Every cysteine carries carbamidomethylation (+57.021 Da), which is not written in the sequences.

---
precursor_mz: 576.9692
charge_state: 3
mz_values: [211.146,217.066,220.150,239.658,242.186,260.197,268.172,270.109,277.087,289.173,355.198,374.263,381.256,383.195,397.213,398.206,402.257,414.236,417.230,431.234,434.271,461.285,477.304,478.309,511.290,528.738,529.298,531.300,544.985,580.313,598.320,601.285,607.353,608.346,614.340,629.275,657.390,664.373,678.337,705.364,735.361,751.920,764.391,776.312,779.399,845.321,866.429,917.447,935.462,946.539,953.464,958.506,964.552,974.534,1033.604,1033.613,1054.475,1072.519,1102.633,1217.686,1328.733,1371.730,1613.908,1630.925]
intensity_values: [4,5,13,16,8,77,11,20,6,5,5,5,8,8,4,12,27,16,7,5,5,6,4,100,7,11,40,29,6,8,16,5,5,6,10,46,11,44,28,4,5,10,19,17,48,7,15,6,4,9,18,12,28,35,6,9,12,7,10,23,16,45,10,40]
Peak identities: y2 260.197, y5 529.298, y6 657.390, y8^2+ 434.271, b4 414.236, b5 511.290, b6 598.320, b10 1072.519, b14^2+ 735.361, y2-H2O 242.186, y10-H3PO4 1033.604, y12-H3PO4 1217.686, y15-H3PO4^2+ 751.920, b4-NH3 397.213, b6-H2O 580.313, b7-NH3 678.337, b8-H3PO4 764.391, b9-H3PO4^2+ 431.234, b10-H3PO4 974.534, b11-H3PO4 1102.633, b14-H3PO4 1371.730, internal PGD 270.109, internal GVEP 383.195, internal KPGD 398.206, internal PIKPGD 608.346
Plausible peptides:
1. KGVEPSPS[+79.9663]PIKPGDIK (confidence 95%)
Explained intensity: 40% | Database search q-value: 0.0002 | Measured neutral mass: 1727.886 Da

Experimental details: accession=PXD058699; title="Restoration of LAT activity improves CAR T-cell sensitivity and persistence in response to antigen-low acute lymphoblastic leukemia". Material from Homo sapiens was analysed. Cleaved with trypsin. Spectra from Q Exactive HF-X. Charge deconvolution was applied to those fragments whose charge was readable.